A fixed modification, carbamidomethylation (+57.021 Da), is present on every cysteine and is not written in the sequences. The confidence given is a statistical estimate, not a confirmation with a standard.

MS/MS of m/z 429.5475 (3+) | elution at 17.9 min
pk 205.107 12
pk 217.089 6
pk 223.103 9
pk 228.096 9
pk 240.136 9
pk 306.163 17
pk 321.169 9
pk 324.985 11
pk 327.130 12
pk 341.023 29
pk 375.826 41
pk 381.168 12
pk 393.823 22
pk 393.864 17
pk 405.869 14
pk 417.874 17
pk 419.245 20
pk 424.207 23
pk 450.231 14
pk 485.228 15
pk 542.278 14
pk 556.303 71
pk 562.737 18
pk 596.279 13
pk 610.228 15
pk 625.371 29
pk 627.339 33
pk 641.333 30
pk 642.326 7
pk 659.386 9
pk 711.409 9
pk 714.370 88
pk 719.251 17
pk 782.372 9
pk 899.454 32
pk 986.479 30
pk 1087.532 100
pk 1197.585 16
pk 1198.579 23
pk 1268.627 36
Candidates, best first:
#1 AQTSGQSAHIMR 99%
Mods: none | Formula: C51H87N19O18S | Calculated monoisotopic mass: 1285.6197 Da | Precursor mass error: +0.7 ppm | Explained intensity: 52% | Backbone bonds with an ion: 9 of 11 | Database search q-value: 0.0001 | Observed mass: 1285.621 Da | Order not shown by the fragments: G5-Q6, M11-R12
Labelled peaks: 306.163 y2; 405.869 y11^3; 419.245 y3; 450.231 y8^2; 485.228 y9-NH3^2; 556.303 y4; 627.339 y5; 714.370 y6; 899.454 y8; 986.479 y9; 1087.532 y10; 1197.585 y11-H2O; 1198.579 y11-NH3

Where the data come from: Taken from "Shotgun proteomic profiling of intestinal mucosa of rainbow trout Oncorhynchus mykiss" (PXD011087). The analysed material came from Oncorhynchus mykiss. Conditions of this sample: material: posterior intestinal mucosa; treatment: mock exposure (sterile tryptic soya broth); time: 3 days post exposure; extract: FASP tryptic digest. The protein sample was treated with trypsin for digestion. Spectra were acquired on TripleTOF 5600.